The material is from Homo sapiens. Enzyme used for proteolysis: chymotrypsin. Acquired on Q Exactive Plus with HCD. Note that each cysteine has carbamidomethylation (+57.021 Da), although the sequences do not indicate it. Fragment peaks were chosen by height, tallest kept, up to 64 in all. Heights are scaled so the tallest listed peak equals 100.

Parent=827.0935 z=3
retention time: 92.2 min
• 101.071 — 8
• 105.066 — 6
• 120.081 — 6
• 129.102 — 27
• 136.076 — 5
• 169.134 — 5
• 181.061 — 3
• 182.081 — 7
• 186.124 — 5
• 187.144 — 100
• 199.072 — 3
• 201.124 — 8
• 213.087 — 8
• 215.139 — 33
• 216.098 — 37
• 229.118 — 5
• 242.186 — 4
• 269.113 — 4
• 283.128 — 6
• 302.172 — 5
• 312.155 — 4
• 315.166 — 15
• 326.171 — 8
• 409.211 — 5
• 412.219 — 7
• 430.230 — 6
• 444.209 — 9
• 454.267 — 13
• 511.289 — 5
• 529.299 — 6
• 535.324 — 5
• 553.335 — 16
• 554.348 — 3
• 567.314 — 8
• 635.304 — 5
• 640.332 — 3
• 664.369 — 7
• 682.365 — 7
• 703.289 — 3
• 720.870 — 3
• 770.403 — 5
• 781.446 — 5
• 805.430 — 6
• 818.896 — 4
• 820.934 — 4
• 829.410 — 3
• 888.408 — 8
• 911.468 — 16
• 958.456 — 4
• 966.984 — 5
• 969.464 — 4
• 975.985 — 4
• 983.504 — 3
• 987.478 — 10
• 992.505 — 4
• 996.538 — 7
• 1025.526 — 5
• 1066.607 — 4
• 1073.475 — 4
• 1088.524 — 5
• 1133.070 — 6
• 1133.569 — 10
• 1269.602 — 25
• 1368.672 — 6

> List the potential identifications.
  TISQVEPDIKVPVDEFDGKVTY, 99%

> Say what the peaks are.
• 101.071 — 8 [Imm-Q]
• 105.066 — 6 [unassigned]
• 120.081 — 6 [Imm-F]
• 129.102 — 27 [unassigned]
• 136.076 — 5 [Imm-Y]
• 169.134 — 5 [unassigned]
• 181.061 — 3 [unassigned]
• 182.081 — 7 [y1]
• 186.124 — 5 [int GK]
• 187.144 — 100 [a2]
• 199.072 — 3 [unassigned]
• 201.124 — 8 [int IS]
• 213.087 — 8 [int PD]
• 215.139 — 33 [b2]
• 216.098 — 37 [int SQ]
• 229.118 — 5 [int VE]
• 242.186 — 4 [int IK]
• 269.113 — 4 [unassigned]
• 283.128 — 6 [y2]
• 302.172 — 5 [b3]
• 312.155 — 4 [int PVD]
• 315.166 — 15 [int SQV]
• 326.171 — 8 [int VEP]
• 409.211 — 5 [unassigned]
• 412.219 — 7 [b4-H2O]
• 430.230 — 6 [b4]
• 444.209 — 9 [int SQVE]
• 454.267 — 13 [int PDIK]
• 511.289 — 5 [b5-H2O]
• 529.299 — 6 [b5]
• 535.324 — 5 [unassigned]
• 553.335 — 16 [int PDIKV]
• 554.348 — 3 [unassigned]
• 567.314 — 8 [y5]
• 635.304 — 5 [y11++]
• 640.332 — 3 [b6-H2O]
• 664.369 — 7 [unassigned]
• 682.365 — 7 [unassigned]
• 703.289 — 3 [unassigned]
• 720.870 — 3 [unassigned]
• 770.403 — 5 [unassigned]
• 781.446 — 5 [unassigned]
• 805.430 — 6 [y14++]
• 818.896 — 4 [unassigned]
• 820.934 — 4 [unassigned]
• 829.410 — 3 [y7]
• 888.408 — 8 [unassigned]
• 911.468 — 16 [y16++]
• 958.456 — 4 [y8]
• 966.984 — 5 [y17-H2O++]
• 969.464 — 4 [unassigned]
• 975.985 — 4 [y17++]
• 983.504 — 3 [b9]
• 987.478 — 10 [unassigned]
• 992.505 — 4 [unassigned]
• 996.538 — 7 [unassigned]
• 1025.526 — 5 [y18++]
• 1066.607 — 4 [unassigned]
• 1073.475 — 4 [y9]
• 1088.524 — 5 [unassigned]
• 1133.070 — 6 [y20++]
• 1133.569 — 10 [y20++ isotope]
• 1269.602 — 25 [y11]
• 1368.672 — 6 [y12]

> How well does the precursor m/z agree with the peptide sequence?
The error is +2.3 ppm relative to the theoretical m/z of 827.0916.

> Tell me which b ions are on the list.
b2, b3, b4, b5 and b9.

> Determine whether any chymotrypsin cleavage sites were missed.
n = 1; after F16.

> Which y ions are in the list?
y1, y2, y5, y7, y8, y9, y11, y12, y14, y16, y17, y18 and y20.